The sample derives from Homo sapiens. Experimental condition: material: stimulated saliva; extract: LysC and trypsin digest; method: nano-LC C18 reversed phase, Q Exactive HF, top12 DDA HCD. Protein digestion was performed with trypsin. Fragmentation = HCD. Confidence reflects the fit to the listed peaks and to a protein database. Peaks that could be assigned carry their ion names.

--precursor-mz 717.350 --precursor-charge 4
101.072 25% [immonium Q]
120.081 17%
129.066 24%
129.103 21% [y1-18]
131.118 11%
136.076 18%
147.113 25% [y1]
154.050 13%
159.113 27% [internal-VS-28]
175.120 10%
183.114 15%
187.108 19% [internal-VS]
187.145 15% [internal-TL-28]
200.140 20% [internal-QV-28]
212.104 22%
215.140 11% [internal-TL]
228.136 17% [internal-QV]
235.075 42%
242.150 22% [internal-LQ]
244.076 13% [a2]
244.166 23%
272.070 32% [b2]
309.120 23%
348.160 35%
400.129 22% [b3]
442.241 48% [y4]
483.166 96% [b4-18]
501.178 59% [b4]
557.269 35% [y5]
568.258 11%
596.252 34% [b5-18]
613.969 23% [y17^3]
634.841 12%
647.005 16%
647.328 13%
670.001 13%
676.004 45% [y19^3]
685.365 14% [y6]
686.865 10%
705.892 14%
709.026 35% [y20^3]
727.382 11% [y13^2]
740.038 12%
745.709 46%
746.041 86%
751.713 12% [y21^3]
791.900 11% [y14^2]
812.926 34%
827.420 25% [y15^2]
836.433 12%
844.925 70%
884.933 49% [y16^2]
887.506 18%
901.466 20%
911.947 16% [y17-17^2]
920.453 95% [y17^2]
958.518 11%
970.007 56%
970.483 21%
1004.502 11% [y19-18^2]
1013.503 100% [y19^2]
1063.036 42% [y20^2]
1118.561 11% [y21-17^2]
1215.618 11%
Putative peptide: [Gln->pyro-Glu]-QC[Carbamidomethyl]QTLQVSVADAEQRGENALKDAHSK
Match confidence: almost certain, 99%
Mods: cyclisation to pyroglutamate on the N-terminus and carbamidomethylation on C2
Molecular formula: C117H192N38O44S
Theoretical neutral mass: 2865.3675 Da
Explained intensity: 58%
Backbone bonds with an ion: 15 of 25
Protein: Keratin, type II cytoskeletal 4 (KRT4, P19013)
Protein positions: 375-400
Taxon: Homo sapiens
Order not shown by the fragments: Q1-C2, S8-V9, Q14-L20, A23-S25